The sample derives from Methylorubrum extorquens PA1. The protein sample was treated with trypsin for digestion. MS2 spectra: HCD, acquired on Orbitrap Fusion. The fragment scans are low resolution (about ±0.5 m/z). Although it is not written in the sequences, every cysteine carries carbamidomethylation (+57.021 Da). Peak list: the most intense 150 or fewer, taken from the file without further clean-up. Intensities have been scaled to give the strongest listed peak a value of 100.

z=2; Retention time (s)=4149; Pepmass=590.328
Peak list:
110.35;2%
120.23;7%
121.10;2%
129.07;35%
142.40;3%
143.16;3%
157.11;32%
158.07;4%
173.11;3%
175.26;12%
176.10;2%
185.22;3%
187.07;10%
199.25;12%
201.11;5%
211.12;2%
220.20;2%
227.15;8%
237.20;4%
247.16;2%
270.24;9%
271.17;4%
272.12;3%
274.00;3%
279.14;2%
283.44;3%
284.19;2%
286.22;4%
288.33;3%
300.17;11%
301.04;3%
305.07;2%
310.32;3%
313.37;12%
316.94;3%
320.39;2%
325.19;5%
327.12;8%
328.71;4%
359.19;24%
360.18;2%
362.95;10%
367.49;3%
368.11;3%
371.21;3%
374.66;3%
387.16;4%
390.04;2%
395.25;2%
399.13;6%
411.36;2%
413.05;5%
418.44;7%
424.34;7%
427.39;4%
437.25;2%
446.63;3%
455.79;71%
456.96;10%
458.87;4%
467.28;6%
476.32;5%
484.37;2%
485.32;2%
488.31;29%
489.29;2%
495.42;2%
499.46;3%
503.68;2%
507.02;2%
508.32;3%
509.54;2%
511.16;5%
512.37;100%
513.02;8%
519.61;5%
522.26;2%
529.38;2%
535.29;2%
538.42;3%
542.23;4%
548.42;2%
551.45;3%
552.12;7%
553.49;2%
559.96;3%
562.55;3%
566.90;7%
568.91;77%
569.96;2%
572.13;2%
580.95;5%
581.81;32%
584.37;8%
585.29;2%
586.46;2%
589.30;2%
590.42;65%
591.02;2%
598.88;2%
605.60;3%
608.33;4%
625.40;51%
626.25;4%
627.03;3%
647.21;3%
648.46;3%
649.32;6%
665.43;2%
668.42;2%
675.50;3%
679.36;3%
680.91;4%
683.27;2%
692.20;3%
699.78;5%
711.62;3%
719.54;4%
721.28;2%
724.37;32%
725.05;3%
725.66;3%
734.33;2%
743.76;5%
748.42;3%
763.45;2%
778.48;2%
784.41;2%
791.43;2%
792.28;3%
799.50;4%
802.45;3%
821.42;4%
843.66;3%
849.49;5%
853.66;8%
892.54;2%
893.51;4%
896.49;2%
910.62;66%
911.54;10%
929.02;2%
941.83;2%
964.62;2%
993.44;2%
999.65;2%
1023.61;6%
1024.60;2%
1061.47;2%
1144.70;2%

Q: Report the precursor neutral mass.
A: 1178.641 Da, from (m/z − 1.00728) × 2.

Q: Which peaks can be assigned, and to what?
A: 175.26: y(1), 288.33: y(2), 359.19: y(3), 488.31: y(4), 625.40: y(5), 313.37: y(5)^2, 724.37: y(6), 362.95: y(6)^2, 910.62: y(8), 455.79: y(8)^2, 1023.61: y(9), 512.37: y(9)^2, 157.11: b(1), 270.24: b(2), 821.42: b(7), 129.07: a(1), 360.18: y(3) iso1, 489.29: y(4) iso1, 626.25: y(5) iso1, 911.54: y(8) iso1, 1024.60: y(9) iso1

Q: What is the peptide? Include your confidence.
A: [+43.0058]-LLGEVHEAIR [very likely]

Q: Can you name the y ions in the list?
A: y1, y2, y3, y4, y5, y6, y8 and y9.

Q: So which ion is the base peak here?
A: m/z 512.37 is identified as y(9)^2, representing the last 9 residues (LGEVHEAIR), charge 2+.

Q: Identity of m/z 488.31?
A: Identity of m/z 488.31: y(4) - the last 4 residues (EAIR), charge 1+.